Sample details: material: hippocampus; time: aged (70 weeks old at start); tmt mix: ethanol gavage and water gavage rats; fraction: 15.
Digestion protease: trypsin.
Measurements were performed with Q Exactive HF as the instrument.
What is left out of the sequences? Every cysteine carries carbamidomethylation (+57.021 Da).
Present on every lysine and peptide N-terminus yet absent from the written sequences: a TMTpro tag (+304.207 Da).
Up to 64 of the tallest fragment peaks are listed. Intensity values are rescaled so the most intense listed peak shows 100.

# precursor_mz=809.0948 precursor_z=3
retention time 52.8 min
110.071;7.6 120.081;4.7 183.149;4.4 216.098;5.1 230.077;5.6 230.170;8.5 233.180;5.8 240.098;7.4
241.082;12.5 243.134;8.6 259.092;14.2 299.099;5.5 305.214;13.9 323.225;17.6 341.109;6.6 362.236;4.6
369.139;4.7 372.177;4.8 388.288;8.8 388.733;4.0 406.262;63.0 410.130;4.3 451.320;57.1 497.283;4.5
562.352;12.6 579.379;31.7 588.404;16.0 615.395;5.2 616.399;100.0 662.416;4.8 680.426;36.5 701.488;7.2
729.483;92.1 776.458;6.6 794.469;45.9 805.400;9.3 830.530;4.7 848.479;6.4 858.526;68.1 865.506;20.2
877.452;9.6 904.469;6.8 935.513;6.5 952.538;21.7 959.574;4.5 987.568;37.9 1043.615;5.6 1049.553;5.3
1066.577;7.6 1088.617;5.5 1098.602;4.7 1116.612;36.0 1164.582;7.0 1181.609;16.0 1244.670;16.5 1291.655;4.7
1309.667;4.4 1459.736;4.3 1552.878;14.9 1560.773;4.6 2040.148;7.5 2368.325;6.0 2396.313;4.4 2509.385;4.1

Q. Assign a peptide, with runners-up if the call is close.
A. TPIIEEEQN[Deamidated]NSANTQK, 85%; else TPIIEEEQNN[Deamidated]SANTQK, 15%
Same sequence; the site is what is uncertain.

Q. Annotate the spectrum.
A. 216.098 NT internal | 230.077 N[Deamidated]N internal | 241.082 EE-H2O internal | 243.134 IE internal | 259.092 EE internal | 305.214 whole tag | 372.177 IEE internal | 388.733 y4-H2O++ | 406.262 b1 | 451.320 y1 | 562.352 y2-NH3 | 579.379 y2 | 588.404 a3 | 616.399 b3 | 662.416 y3-H2O | 680.426 y3 | 701.488 a4 | 729.483 b4 | 776.458 y4-H2O | 794.469 y4 | 830.530 a5 | 848.479 y5-NH3 | 858.526 b5 | 865.506 y5 | 935.513 y6-NH3 | 952.538 y6 | 959.574 a6 | 987.568 b6 | 1049.553 y7-NH3 | 1066.577 y7 | 1088.617 a7 | 1098.602 b7-H2O | 1116.612 b7 | 1164.582 y8-NH3 | 1181.609 y8 | 1244.670 b8 | 1291.655 y9-H2O | 1309.667 y9 | 1560.773 b11

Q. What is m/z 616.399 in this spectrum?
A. The peak at m/z 616.399 comes from b3, that is, the first 3 residues (TPI), charge 1+.

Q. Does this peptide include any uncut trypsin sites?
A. None.

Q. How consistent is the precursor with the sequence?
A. The deviation from the calculated m/z of 809.0949 is -0.2 ppm.

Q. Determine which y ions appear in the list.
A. y1, y2, y3, y4, y5, y6, y7, y8 and y9.